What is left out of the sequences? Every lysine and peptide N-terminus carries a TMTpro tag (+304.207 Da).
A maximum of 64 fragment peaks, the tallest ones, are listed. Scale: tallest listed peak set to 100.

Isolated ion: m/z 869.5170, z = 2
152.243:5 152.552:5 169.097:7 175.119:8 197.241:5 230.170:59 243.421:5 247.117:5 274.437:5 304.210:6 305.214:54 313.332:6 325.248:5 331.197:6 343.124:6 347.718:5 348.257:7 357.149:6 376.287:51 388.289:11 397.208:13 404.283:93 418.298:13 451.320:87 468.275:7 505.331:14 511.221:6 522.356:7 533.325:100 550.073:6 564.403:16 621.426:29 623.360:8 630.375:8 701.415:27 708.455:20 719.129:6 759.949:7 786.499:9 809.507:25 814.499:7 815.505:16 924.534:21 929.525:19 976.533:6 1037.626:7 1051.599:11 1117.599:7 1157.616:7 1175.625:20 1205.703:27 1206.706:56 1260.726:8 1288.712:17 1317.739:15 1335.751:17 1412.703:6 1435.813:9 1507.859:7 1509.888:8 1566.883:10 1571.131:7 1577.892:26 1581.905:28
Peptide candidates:
#1 VEPAIDTSGIK (99%)
Share of listed intensity explained: 57%; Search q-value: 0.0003; Protein: Filamin-B (Flnb, Q80X90); Precursor neutral mass: 1737.019 Da
Peak assignments: 169.097 (int PA); 305.214 (cleaved tag); 376.287 (a_1+); 397.208 (int PAID); 404.283 (b_1+); 451.320 (y_1+); 505.331 (a_2+); 533.325 (b_2+); 564.403 (y_2+); 621.426 (y_3+); 630.375 (b_3+); 701.415 (b_4+); 708.455 (y_4+); 786.499 (a_5+); 809.507 (y_5+); 814.499 (b_5+); 924.534 (y_6+); 929.525 (b_6+); 1037.626 (y_7+); 1117.599 (b_8+); 1205.703 (y_9+)

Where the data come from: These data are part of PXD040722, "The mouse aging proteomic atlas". Sample origin: Mus musculus. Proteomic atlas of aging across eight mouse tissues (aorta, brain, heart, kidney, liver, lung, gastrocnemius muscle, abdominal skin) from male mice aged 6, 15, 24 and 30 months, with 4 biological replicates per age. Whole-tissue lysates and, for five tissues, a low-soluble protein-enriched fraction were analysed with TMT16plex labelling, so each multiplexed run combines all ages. Proteolytic enzyme: trypsin. Instrument for these spectra: Orbitrap Fusion Lumos.